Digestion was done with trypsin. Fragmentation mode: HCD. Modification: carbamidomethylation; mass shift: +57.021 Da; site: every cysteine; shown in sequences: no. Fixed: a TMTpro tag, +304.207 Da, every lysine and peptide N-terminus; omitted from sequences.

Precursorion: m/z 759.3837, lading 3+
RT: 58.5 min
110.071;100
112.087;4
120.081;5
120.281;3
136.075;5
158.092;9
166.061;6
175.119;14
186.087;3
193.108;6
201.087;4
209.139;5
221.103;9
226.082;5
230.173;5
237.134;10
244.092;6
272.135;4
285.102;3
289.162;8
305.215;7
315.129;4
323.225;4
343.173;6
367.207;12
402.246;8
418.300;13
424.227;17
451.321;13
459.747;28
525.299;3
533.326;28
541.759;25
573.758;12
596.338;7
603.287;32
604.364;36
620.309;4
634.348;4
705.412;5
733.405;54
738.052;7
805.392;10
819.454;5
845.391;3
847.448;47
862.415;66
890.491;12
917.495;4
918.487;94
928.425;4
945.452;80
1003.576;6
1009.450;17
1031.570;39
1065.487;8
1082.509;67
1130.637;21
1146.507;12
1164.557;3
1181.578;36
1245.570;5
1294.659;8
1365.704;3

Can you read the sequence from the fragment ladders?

From precursor m/z 759.3837 and charge 3+, the neutral mass comes to 2275.129 Da.

Here is the y series, read from the C-terminus and starting from water plus a proton (19.018):
y1 175.119: +156.101 = R
y(n) 289.162: +114.043 = perhaps N, or G + G
y(n) 402.246: +113.084 = L/I
y(n) 620.309: +218.063 = a gap that fits A + M(+15.99), or M + S (order open)
y(n) 805.392: +185.083 = a gap that fits A + N, or G + Q (order open)
y(n) 862.415: +57.023 = G
y(n) 1009.450: +147.035 = M(+15.99)
y(n) 1146.507: +137.057 = H
y(n) 1245.570: +99.063 = V
Spacing between the final y ion and MH+: 1030.57 = an unassigned stretch

b series | from N-terminus | start H+ (1.007):
b1 418.300: +417.293 = L/I with the terminal +304.21
b2 533.326: +115.026 = D
b3 604.364: +71.038 = A
b4 733.405: +129.041 = E
b5 847.448: +114.043 = N
b6 918.487: +71.039 = A
b7 1031.570: +113.083 = L/I
b8 1130.637: +99.067 = V

Combined: LDAENALVHM(ox)G(185.083 Da)(218.063 Da)L(114.043 Da)R. These steps give only the mass of each gap. L = Leu or Ile.

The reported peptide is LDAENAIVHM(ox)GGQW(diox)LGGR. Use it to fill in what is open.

GQ accounts for the 185.083 gap (calc. 185.080).
W(diox) accounts for the 218.063 gap (calc. 218.069).
GG accounts for the 114.043 gap (calc. 114.043).
Peptide mass: 2275.134 Da (calculated).

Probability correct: 90%
Explained peaks: 175.119 [y1]; 289.162 [y3]; 402.246 [y4]; 620.309 [y5]; 805.392 [y7]; 862.415 [y8]; 1009.450 [y9]; 1146.507 [y10]; 573.758 [y10++]; 1245.570 [y11]; 418.300 [b1]; 533.326 [b2]; 604.364 [b3]; 733.405 [b4]; 847.448 [b5]; 918.487 [b6]; 1031.570 [b7]; 1130.637 [b8]; 634.348 [b9++]; 158.092 [y1-NH3]; 272.135 [y3-NH3]; 603.287 [y5-NH3]; 845.391 [y8-NH3]; 945.452 [y9-CH4SO]; 1082.509 [y10-CH4SO]; 541.759 [y10-CH4SO++]; 1181.578 [y11-CH4SO]; 1294.659 [y12-CH4SO]; 1365.704 [y13-CH4SO]; 705.412 [a4]; 819.454 [a5]; 890.491 [a6]; 1003.576 [a7]; 738.052 [prec-CH4SO+++]; 186.087 [NA internal]; 201.087 [AE internal]; 209.139 [VH-CO internal]; 226.082 [EN-H2O internal]; 237.134 [VH internal]; 244.092 [EN internal]; 285.102 [HM(ox) internal]; 315.129 [AEN internal]; 110.071 [Imm-H]; 112.087 [Imm-R-NH3]; 305.215 [whole tag]